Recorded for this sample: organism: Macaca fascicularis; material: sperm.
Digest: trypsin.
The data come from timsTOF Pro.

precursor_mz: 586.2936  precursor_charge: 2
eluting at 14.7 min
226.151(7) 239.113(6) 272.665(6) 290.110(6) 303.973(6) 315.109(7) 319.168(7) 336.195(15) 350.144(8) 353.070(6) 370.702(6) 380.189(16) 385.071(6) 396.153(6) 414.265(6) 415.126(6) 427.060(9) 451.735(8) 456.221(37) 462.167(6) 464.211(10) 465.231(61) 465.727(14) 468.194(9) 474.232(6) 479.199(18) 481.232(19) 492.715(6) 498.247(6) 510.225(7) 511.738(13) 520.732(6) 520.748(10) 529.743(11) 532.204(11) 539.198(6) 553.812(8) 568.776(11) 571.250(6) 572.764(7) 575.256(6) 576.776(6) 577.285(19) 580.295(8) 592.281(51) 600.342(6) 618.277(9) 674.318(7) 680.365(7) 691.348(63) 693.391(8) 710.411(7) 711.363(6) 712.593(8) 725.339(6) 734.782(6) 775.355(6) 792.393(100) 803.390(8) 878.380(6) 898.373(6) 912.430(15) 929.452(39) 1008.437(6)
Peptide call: LEHTVLC(cam)GSR (0.99)
Monoisotopic mass: 1170.5815 Da | Share of listed intensity explained: 59% | Observed mass: 1170.573 Da | Order not fixed by the main ion series: L1-E2, G8-R10
Matched peaks:
226.151(7) [none] 239.113(6) [HT internal] 272.665(6) [none] 290.110(6) [none] 303.973(6) [none] 315.109(7) [none] 319.168(7) [y3] 336.195(15) [none] 350.144(8) [none] 353.070(6) [none] 370.702(6) [none] 380.189(16) [b3] 385.071(6) [none] 396.153(6) [none] 414.265(6) [none] 415.126(6) [none] 427.060(9) [none] 451.735(8) [none] 456.221(37) [y8-H2O²⁺] 462.167(6) [y4-NH3] 464.211(10) [none] 465.231(61) [y8²⁺] 465.727(14) [none] 468.194(9) [none] 474.232(6) [TVLC(cam) internal] 479.199(18) [y4] 481.232(19) [b4] 492.715(6) [none] 498.247(6) [none] 510.225(7) [none] 511.738(13) [none] 520.732(6) [none] 520.748(10) [y9-H2O²⁺] 529.743(11) [none] 532.204(11) [none] 539.198(6) [none] 553.812(8) [none] 568.776(11) [none] 571.250(6) [none] 572.764(7) [none] 575.256(6) [y5-NH3] 576.776(6) [none] 577.285(19) [precursor-H2O²⁺] 580.295(8) [none] 592.281(51) [y5] 600.342(6) [none] 618.277(9) [none] 674.318(7) [y6-NH3] 680.365(7) [none] 691.348(63) [y6] 693.391(8) [b6] 710.411(7) [none] 711.363(6) [none] 712.593(8) [none] 725.339(6) [none] 734.782(6) [none] 775.355(6) [none] 792.393(100) [y7] 803.390(8) [none] 878.380(6) [none] 898.373(6) [none] 912.430(15) [y8-NH3] 929.452(39) [y8] 1008.437(6) [none]